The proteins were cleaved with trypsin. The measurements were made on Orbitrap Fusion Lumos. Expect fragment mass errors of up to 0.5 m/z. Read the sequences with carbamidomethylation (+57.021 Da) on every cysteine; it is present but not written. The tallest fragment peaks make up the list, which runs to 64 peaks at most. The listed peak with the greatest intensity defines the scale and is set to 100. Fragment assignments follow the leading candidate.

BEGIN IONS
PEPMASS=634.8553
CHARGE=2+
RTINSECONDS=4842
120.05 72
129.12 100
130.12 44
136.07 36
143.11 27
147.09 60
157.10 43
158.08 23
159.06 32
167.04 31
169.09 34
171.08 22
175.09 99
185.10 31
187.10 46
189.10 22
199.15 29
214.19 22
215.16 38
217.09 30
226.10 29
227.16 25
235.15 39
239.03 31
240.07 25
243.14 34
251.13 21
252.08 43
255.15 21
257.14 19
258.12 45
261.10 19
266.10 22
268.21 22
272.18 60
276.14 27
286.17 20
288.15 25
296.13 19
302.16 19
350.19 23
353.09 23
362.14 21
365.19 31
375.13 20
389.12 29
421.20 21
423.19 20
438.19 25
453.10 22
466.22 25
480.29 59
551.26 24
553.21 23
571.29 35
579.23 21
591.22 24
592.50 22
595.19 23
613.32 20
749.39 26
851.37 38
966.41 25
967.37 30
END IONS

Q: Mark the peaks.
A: y1 +K 147.09, y2 +E 276.14, y3 +I 389.12, y5 +AM 591.22, y5 2+ 296.13, b2 +IT 215.16, b4 +NH 466.22, b5 +L 579.23, b7 +VA 749.39, y1-H2O 129.12, a2 187.10, a4 438.19

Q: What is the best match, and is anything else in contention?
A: ITNHLVAMIEK (0.99)

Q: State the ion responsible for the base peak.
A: For m/z 129.12, the assignment is y1-H2O: the last residue (K), charge 1+ after loss of water.

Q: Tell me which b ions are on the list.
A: b2, b4, b5 and b7.

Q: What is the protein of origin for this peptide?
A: Bifunctional aspartokinase/homoserine dehydrogenase 1 (thrA, P00561), residues 43 to 53.

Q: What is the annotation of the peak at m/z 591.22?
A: The signal at m/z 591.22 is annotated y5: the last 5 residues (AMIEK), charge 1+.